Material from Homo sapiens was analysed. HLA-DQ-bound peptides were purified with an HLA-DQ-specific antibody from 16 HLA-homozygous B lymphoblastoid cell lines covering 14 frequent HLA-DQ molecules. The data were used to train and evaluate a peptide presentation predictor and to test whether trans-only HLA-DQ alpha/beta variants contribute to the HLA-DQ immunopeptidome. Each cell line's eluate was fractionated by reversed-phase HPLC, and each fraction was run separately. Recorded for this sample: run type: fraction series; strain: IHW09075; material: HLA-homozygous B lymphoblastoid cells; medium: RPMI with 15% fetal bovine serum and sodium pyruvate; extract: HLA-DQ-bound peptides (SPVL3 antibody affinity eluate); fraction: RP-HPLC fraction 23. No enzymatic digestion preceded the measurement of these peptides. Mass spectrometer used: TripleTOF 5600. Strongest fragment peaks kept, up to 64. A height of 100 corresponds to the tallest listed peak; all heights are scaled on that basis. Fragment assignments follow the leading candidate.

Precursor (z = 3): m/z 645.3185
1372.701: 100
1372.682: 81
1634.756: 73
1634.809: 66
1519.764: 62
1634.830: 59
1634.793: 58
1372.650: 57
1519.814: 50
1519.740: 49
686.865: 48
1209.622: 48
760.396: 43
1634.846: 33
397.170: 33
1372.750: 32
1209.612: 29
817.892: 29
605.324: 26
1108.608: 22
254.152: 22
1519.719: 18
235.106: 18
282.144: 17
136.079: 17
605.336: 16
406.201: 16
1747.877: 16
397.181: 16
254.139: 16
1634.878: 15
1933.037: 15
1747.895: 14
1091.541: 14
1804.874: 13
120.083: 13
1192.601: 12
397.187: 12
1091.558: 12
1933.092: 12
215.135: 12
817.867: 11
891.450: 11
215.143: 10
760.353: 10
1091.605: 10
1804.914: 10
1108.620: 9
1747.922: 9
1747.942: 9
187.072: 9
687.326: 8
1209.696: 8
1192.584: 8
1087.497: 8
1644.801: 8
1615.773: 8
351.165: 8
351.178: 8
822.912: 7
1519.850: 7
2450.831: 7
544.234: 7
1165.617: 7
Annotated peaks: 1108.608 y9, 1209.622 y10, 605.324 y10^2, 1372.682 y11, 686.865 y11^2, 1519.764 y12, 760.396 y12^2, 1634.793 y13, 817.892 y13^2, 1747.877 y14, 1804.874 y15, 187.072 b2, 891.450 y7-NH3, 1091.541 y9-NH3, 1192.601 y10-NH3, 282.144 b3-H2O, 397.170 b4-H2O, 544.234 b5-H2O, 120.083 imm(F), 136.079 imm(Y)
Sequence: EGIDFYTSITRARFEE 90%
Modifications: none
Calculated monoisotopic mass: 1932.9218 Da
Precursor mass error: +6.2 ppm
Bonds covered: 7 of 15
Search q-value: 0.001
Observed mass: 1932.934 Da
Residues the ladder does not order: S8-E16